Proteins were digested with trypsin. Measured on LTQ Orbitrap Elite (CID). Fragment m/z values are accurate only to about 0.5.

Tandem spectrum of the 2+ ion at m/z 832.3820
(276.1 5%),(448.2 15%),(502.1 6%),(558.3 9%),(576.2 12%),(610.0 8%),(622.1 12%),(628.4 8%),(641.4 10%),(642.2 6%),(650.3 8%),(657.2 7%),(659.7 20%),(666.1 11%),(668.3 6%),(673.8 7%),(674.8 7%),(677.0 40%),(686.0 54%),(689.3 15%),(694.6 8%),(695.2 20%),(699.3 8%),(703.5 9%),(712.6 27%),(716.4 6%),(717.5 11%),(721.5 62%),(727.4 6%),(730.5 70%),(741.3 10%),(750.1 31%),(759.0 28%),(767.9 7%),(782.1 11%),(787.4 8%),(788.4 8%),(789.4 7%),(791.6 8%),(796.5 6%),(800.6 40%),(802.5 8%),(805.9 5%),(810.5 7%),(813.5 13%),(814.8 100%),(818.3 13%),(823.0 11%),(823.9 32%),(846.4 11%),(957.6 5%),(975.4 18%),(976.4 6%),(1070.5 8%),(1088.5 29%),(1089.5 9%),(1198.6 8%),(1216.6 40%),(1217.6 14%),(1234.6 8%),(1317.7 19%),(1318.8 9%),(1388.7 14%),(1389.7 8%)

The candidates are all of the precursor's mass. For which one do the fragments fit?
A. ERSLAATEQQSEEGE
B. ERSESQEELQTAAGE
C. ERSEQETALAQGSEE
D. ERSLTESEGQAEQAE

Best fit: B

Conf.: 0.90
What each peak is:
276.1 y3
448.2 y5
502.1 b4
558.3 y6-H2O
576.2 y6
689.3 y7 or a6
699.3 b6-H2O
717.5 b6
730.5 b13 2+
759.0 b14 2+ or y14-H2O 2+
767.9 y14 2+
818.3 y8
846.4 b7
975.4 b8
976.4 b8 M+1
1070.5 b9-H2O
1088.5 b9
1089.5 b9 M+1
1198.6 b10-H2O
1216.6 b10
1217.6 b10 M+1
1317.7 b11
1318.8 b11 M+1
1388.7 b12
1389.7 b12 M+1